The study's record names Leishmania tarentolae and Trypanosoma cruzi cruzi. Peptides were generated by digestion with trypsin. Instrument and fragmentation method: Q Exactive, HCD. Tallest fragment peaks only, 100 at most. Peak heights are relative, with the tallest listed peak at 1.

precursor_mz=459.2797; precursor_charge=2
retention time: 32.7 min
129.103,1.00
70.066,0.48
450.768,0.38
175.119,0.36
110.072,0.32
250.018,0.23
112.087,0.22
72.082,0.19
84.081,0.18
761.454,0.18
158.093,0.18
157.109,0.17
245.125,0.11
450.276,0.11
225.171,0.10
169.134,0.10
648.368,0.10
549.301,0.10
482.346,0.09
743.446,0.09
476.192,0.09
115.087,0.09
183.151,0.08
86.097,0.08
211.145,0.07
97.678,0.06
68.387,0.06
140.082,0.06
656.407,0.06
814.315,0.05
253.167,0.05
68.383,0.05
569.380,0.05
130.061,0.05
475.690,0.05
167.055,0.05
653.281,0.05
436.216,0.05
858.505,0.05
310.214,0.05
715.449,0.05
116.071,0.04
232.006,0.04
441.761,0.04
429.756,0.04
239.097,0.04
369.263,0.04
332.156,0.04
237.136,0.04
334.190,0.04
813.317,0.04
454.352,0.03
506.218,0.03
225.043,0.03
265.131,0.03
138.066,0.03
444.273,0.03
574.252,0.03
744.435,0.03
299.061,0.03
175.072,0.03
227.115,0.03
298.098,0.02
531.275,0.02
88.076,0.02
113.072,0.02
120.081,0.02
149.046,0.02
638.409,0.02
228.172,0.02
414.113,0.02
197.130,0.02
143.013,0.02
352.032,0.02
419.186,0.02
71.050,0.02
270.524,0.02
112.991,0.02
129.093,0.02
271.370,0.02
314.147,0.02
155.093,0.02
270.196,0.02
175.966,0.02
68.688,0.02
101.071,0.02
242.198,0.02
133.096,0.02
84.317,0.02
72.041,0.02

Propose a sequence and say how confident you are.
{"RLVLSSSR": 0.99}

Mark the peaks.
parent-NH3^2 = 450.768, y1 = 175.119, imm R-NH3 = 112.087, imm V = 72.082, y7 = 761.454, y1-NH3 = 158.093, y1-H2O = 157.109, y2-NH3 = 245.125, parent-H2O^2 = 450.276, y6 = 648.368, y5 = 549.301, b4 = 482.346, b7 = 743.446, imm L/I = 86.097, b6 = 656.407, b2-NH3 = 253.167, b5 = 569.380, y4 = 436.216, a7 = 715.449, b3 = 369.263, y3-NH3 = 332.156, a4 = 454.352, y4-NH3 = 419.186, b2 = 270.196, a2 = 242.198

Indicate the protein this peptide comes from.
Kinteoplast poly(A) polymerase complex 1 subunit (LtaPh_3228700, A0A640KPE5, Leishmania tarentolae), residues 277 to 284.

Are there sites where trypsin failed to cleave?
1 (after R1).

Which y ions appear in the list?
y1, y4, y5, y6 and y7.